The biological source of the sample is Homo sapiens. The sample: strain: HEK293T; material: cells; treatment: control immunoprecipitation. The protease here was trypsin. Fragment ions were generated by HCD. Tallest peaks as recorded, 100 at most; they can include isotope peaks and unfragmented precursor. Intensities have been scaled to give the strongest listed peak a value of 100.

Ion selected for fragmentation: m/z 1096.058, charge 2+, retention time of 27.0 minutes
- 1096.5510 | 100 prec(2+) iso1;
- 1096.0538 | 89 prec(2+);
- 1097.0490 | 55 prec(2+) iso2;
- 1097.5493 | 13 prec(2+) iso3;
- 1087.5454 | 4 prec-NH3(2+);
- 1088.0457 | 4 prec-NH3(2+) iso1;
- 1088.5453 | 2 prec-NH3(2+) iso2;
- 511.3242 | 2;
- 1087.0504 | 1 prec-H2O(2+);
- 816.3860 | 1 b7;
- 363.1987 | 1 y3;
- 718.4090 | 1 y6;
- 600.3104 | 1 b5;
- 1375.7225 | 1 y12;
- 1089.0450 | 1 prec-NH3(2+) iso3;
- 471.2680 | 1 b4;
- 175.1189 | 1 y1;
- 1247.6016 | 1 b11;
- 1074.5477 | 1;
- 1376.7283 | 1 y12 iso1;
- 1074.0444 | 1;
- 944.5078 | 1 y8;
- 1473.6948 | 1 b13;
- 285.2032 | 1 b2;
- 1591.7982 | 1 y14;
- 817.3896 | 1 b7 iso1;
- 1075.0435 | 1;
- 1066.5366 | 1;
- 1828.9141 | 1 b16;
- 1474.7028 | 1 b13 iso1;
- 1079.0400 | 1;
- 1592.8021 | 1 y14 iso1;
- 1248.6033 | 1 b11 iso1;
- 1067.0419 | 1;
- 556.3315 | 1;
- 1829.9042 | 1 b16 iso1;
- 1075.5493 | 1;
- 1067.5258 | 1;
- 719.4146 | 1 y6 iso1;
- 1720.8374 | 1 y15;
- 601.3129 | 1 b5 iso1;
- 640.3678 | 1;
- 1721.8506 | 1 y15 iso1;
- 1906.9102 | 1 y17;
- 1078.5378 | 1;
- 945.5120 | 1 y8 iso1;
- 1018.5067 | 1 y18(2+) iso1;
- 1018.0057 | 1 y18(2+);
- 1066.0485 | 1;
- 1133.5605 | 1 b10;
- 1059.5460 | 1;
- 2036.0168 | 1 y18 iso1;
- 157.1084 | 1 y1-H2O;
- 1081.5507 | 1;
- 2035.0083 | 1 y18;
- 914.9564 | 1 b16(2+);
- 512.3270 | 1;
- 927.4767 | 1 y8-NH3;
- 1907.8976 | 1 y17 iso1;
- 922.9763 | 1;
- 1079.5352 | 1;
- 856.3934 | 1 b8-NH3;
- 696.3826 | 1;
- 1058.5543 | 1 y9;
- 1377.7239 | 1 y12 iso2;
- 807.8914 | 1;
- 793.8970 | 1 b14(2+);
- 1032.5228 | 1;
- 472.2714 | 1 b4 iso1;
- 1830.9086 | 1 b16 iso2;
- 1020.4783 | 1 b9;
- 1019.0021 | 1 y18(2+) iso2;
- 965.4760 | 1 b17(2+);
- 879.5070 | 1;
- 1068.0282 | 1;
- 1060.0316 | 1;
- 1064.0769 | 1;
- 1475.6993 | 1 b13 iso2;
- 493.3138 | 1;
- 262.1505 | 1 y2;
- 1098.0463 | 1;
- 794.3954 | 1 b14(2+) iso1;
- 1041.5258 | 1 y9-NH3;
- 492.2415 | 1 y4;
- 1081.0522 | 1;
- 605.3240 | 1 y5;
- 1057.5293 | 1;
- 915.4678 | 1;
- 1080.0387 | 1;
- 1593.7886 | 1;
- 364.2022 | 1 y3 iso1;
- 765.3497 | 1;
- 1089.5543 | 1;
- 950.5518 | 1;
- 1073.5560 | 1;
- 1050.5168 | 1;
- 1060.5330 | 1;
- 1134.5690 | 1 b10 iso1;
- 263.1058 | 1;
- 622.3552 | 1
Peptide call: RKGEESEGFLNPELLETSR [99%]
Modifications: none | Chemical formula: C93H151N27O34 | Monoisotopic mass: 2190.0917 Da | Cleavages seen: 14 of 18 | Source protein: E3 ubiquitin-protein ligase RBBP6 (RBBP6, Q7Z6E9) | Protein positions: 940-958